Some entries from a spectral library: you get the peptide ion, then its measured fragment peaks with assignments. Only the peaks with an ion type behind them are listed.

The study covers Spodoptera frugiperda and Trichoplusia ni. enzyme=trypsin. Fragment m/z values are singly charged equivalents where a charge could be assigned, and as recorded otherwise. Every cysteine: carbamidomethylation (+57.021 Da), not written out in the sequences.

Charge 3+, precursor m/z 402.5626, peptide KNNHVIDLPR
110.072 999 immonium H
112.087 76 immonium R-NH3
158.092 133 y_1-NH3
175.119 882 y_1
255.145 295 y_2-NH3
272.172 221 y_2
340.161 78 b_3-NH3
385.256 543 y_3
477.221 257 b_4-NH3
494.247 341 b_4
500.283 357 y_4
613.367 456 y_5
712.437 138 y_6
Estimated confidence: 0.99

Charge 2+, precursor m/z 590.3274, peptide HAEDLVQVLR
110.072 999 immonium H
158.092 22 y_1-NH3
175.119 167 y_1
181.108 307 a_2
209.103 494 b_2
228.134 28 internal VQ
271.176 33 y_2-NH3
288.203 27 y_2
316.114 20 internal AED
320.135 126 b_3-H2O
338.145 24 b_3
341.219 18 internal LVQ
358.161 22 internal EDL
370.245 13 y_3-NH3
387.271 24 y_3
435.161 12 b_4-H2O
453.173 60 b_4
457.230 12 internal EDLV
498.304 19 y_4-NH3
538.262 20 a_5
566.258 40 b_5
614.398 70 y_5
665.327 41 b_6
727.482 215 y_6
793.382 28 b_7
842.509 157 y_7
892.451 15 b_8
953.540 42 y_8-H2O
971.552 440 y_8
1024.572 16 y_9-H2O
1042.589 535 y_9
1179.647 168 prec
Estimated confidence: 0.99